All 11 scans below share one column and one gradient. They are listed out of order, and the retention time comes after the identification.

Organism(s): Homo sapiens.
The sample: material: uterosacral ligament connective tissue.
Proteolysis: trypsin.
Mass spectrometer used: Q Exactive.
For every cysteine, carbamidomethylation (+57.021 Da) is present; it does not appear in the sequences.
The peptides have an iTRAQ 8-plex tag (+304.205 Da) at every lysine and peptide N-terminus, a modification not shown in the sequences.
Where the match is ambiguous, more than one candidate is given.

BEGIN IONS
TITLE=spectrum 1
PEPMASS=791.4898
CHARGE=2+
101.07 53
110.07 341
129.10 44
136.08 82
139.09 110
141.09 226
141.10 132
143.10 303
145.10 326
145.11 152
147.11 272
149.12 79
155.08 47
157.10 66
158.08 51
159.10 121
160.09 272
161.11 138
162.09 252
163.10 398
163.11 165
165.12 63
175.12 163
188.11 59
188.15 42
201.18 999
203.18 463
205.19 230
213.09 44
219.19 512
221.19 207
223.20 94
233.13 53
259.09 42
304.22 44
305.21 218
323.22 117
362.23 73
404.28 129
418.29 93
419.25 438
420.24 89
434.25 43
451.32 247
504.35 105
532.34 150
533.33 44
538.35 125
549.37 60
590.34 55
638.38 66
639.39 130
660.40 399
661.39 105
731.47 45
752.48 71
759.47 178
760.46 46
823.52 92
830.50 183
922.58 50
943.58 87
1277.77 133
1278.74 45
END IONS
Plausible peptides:
  NLQVALTSK (99%)
Marked peaks: {"101.07": "Imm-Q", "305.21": "cleaved tag", "419.25": "b1", "451.32": "y1", "504.35": "a2", "532.34": "b2", "538.35": "y2", "639.39": "y3", "660.40": "b3", "731.47": "a4", "752.48": "y4", "759.47": "b4", "823.52": "y5", "830.50": "b5", "922.58": "y6", "943.58": "b6"}
tR = 41.6 min

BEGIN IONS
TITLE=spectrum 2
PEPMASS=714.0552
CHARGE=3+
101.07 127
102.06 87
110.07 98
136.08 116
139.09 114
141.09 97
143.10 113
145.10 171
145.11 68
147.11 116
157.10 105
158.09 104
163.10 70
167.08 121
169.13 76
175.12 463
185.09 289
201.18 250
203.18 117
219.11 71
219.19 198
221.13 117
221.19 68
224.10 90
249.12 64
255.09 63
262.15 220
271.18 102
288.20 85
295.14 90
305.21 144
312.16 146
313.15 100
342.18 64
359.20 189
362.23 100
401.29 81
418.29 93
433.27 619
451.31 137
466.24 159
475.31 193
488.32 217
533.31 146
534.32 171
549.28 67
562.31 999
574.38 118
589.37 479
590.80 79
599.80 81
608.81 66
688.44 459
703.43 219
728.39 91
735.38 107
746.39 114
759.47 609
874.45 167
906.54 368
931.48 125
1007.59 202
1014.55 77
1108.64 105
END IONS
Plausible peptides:
  QEPSQGTTTFAVTSILR (99%)
Marked peaks: {"101.07": "Imm-Q", "102.06": "Imm-E", "157.10": "internal-PS-CO", "158.09": "y1-NH3", "167.08": "internal-PS-H2O", "175.12": "y1", "185.09": "internal-PS", "219.11": "internal-FA", "221.13": "internal-TF-CO", "249.12": "internal-TF", "271.18": "y2-NH3", "288.20": "y2", "295.14": "internal-PSQ-H2O", "313.15": "internal-PSQ", "401.29": "y3", "433.27": "b1", "488.32": "y4", "534.32": "a2", "562.31": "b2", "589.37": "y5", "688.44": "y6", "728.39": "b4-H2O", "746.39": "b4", "759.47": "y7", "874.45": "b5", "906.54": "y8", "931.48": "b6", "1007.59": "y9", "1108.64": "y10"}
tR = 56.3 min

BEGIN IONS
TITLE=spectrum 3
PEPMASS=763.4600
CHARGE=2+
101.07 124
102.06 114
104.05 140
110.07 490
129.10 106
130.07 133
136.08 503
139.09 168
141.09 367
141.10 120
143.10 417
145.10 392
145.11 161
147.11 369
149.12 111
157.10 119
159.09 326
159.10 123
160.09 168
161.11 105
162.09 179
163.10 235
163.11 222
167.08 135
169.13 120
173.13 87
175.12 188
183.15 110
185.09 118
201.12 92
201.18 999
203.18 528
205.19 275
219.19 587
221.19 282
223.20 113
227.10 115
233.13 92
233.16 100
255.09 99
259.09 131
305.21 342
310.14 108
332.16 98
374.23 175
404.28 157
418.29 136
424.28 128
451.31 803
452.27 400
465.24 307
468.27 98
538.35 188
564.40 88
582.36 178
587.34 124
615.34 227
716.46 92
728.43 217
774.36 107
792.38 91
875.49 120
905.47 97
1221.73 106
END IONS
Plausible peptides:
  FYLFLSK (98%)
Marked peaks: {"136.08": "Imm-Y", "305.21": "cleaved tag", "424.28": "a1", "451.31": "y1", "452.27": "b1", "538.35": "y2", "587.34": "a2", "615.34": "b2", "728.43": "b3", "875.49": "b4"}
tR = 75.0 min

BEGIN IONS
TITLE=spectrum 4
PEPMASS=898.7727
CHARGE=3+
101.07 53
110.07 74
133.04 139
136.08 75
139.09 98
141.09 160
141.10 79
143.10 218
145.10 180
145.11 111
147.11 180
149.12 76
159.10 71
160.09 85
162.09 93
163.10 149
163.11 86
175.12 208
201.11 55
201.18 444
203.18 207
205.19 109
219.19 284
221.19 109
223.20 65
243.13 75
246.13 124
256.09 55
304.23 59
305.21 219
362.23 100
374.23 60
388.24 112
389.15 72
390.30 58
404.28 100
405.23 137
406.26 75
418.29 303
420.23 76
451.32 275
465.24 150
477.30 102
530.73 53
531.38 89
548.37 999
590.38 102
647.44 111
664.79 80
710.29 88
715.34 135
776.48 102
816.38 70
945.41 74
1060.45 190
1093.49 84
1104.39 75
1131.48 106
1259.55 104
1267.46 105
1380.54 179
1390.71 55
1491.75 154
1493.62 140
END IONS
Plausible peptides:
  CSYTEDAQCIDGTIEVPK (99%)
Marked peaks: {"101.07": "Imm-Q", "133.04": "Imm-C(cam)", "136.08": "Imm-Y", "305.21": "cleaved tag", "389.15": "internal-CID", "451.32": "y1", "465.24": "b1", "548.37": "y2", "647.44": "y3", "715.34": "b3", "776.48": "y4", "816.38": "b4", "1060.45": "b6", "1131.48": "b7", "1259.55": "b8"}
tR = 49.2 min

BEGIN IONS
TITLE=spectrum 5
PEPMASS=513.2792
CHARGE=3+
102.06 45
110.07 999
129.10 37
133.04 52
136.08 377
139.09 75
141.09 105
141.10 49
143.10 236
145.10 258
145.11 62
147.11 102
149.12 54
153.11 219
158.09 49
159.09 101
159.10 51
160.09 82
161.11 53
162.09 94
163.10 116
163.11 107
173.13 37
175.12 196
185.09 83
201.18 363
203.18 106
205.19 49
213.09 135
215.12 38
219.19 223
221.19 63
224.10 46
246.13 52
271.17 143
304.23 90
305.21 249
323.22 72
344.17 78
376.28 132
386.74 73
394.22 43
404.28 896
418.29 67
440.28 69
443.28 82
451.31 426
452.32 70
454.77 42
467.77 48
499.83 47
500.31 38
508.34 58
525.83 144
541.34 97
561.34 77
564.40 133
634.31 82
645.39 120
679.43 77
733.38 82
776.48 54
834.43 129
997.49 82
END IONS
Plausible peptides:
  VHYTVCIWR (99%)
Marked peaks: {"110.07": "Imm-H", "133.04": "Imm-C(cam)", "136.08": "Imm-Y", "158.09": "y1-NH3", "159.09": "Imm-W", "175.12": "y1", "271.17": "b2++", "344.17": "y2-NH3", "376.28": "a1", "394.22": "b4-H2O++", "404.28": "b1", "541.34": "b2", "634.31": "y4", "733.38": "y5", "834.43": "y6", "997.49": "y7"}
tR = 46.0 min

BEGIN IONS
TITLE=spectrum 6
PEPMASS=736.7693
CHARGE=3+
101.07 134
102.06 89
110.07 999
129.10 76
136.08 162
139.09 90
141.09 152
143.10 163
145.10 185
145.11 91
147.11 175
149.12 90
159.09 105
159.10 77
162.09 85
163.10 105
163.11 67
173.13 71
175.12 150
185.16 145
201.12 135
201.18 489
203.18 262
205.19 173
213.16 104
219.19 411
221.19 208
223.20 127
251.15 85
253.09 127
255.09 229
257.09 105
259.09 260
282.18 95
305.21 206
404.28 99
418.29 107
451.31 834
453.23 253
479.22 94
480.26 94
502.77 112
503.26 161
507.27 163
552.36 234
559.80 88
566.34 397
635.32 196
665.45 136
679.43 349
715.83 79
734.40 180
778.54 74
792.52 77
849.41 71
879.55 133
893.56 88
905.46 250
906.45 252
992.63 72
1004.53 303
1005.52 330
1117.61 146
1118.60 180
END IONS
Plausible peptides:
  SDQVNGVLVLSLLDK (99%)
Marked peaks: {"101.07": "Imm-Q", "305.21": "cleaved tag", "451.31": "y1", "507.27": "b2", "566.34": "y2", "635.32": "b3", "679.43": "y3", "734.40": "b4", "792.52": "y4", "879.55": "y5", "905.46": "b6", "992.63": "y6", "1004.53": "b7", "1117.61": "b8"}
tR = 80.1 min

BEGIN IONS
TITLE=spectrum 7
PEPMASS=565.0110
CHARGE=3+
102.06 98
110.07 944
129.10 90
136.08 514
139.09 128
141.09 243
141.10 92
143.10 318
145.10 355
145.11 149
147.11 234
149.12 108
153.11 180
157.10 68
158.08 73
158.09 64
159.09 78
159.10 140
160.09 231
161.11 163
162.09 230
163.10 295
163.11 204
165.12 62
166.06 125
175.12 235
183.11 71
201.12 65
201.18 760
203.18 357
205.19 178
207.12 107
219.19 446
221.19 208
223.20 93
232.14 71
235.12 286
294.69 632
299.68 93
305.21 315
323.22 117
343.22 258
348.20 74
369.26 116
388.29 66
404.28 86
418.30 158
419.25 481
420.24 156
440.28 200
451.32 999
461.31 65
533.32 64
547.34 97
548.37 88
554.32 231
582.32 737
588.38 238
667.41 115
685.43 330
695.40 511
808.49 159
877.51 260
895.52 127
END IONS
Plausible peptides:
  NYLLSLPHK (99%)
Marked peaks: {"110.07": "Imm-H", "136.08": "Imm-Y", "183.11": "internal-LS-H2O", "201.12": "internal-LS", "207.12": "internal-PH-CO", "235.12": "internal-PH", "294.69": "y2++", "305.21": "cleaved tag", "343.22": "y3++", "348.20": "internal-LPH", "419.25": "b1", "451.32": "y1", "554.32": "a2", "582.32": "b2", "588.38": "y2", "667.41": "a3", "685.43": "y3", "695.40": "b3", "808.49": "b4", "877.51": "b5-H2O", "895.52": "b5"}
tR = 46.5 min

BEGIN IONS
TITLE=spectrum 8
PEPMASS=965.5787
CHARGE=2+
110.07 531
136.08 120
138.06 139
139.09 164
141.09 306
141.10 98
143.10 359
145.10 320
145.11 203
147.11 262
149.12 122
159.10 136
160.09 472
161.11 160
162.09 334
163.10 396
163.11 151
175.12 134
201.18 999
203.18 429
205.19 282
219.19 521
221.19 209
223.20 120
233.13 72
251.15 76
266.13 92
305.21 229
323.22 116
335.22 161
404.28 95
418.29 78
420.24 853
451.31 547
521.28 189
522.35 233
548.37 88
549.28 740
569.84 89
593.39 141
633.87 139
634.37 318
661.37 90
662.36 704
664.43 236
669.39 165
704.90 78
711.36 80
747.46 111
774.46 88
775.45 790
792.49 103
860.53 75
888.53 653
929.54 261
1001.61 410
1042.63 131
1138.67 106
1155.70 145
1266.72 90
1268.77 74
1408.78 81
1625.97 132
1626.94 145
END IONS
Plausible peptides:
  DEILLLHQAAAK (99%)
Marked peaks: {"110.07": "Imm-H", "251.15": "internal-LH", "305.21": "cleaved tag", "420.24": "b1", "451.31": "y1", "521.28": "a2", "522.35": "y2", "549.28": "b2", "569.84": "b7++", "593.39": "y3", "633.87": "b8++", "634.37": "a3", "662.36": "b3", "664.43": "y4", "669.39": "b9++", "704.90": "b10++", "747.46": "y11-NH3++", "775.45": "b4", "792.49": "y5", "860.53": "a5", "888.53": "b5", "929.54": "y6", "1001.61": "b6", "1042.63": "y7", "1138.67": "b7", "1155.70": "y8", "1266.72": "b8"}
tR = 46.8 min

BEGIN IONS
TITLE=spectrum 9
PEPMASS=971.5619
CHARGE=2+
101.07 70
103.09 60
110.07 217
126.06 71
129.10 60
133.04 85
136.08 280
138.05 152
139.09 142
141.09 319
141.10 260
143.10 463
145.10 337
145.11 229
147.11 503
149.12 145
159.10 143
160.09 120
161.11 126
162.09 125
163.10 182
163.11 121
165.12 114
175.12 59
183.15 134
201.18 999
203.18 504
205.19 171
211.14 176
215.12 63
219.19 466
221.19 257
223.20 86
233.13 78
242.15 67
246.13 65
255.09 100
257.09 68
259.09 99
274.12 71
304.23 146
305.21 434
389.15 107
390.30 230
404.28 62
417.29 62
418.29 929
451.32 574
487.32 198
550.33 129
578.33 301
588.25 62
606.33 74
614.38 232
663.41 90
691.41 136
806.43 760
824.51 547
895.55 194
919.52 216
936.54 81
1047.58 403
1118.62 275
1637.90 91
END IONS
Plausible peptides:
  ICLDLQAPLYK (99%)
Marked peaks: {"101.07": "Imm-Q", "133.04": "Imm-C(cam)", "136.08": "Imm-Y", "305.21": "cleaved tag", "389.15": "internal-CLD", "390.30": "a1", "418.29": "b1", "451.32": "y1", "550.33": "a2", "578.33": "b2", "614.38": "y2", "663.41": "a3", "691.41": "b3", "806.43": "b4", "824.51": "y4", "895.55": "y5", "919.52": "b5", "1047.58": "b6", "1118.62": "b7"}
tR = 61.4 min

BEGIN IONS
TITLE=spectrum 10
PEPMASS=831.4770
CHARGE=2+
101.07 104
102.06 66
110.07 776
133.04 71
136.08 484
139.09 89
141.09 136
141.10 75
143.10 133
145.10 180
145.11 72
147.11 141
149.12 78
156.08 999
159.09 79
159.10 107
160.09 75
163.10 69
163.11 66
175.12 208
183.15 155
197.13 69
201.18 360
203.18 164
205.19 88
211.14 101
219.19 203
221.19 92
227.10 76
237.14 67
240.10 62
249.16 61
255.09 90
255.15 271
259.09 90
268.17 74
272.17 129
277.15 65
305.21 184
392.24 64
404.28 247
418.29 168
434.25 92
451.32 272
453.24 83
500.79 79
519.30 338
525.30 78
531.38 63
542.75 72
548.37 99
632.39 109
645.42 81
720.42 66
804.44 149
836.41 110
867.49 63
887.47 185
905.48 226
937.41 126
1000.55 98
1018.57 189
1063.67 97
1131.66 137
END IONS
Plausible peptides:
  VDIGDTIIYLVH (99%)
Marked peaks: {"110.07": "Imm-H", "136.08": "Imm-Y", "156.08": "y1", "237.14": "y2-H2O", "249.16": "internal-IY-CO", "255.15": "y2", "277.15": "internal-IY", "404.28": "b1", "519.30": "b2", "632.39": "b3", "804.44": "b5", "887.47": "b6-H2O", "905.48": "b6", "1000.55": "b7-H2O", "1018.57": "b7", "1131.66": "b8"}
tR = 80.3 min

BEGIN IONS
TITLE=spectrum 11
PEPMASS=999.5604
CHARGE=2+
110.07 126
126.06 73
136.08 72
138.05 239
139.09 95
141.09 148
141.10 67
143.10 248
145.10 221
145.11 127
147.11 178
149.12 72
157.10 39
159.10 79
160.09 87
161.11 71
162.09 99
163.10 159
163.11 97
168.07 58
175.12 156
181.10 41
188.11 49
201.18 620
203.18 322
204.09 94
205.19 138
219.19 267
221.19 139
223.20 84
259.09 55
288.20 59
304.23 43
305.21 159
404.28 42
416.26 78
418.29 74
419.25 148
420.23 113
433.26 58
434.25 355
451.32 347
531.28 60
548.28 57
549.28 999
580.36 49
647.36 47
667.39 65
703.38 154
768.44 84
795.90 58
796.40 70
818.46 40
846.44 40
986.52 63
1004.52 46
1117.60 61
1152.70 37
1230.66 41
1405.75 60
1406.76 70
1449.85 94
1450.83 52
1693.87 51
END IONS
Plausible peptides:
  EDPTVSALLTSEK (99%)
Marked peaks: {"434.25": "b1", "451.32": "y1", "549.28": "b2", "580.36": "y2", "667.39": "y3", "768.44": "y4", "818.46": "a5", "846.44": "b5", "986.52": "b7-H2O", "1004.52": "b7", "1117.60": "b8", "1230.66": "b9", "1449.85": "y11"}
tR = 49.2 min